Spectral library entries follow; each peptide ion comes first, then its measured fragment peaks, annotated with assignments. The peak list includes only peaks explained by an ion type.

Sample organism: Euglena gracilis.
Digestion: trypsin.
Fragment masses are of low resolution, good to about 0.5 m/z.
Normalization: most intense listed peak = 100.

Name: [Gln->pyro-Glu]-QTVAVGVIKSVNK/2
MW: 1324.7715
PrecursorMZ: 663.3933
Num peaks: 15
312.13 17 b3
383.16 25 b4
422.74 17 y8 2+
447.23 26 y4
454.25 13 a5
472.27 32 y9 2+
507.80 12 y10 2+
539.25 25 b6
575.33 15 y5
638.34 14 b7
654.37 12 parent-H2O 2+
688.41 33 y6
751.41 12 b8
844.51 100 y8
943.58 28 y9
Conf.: very high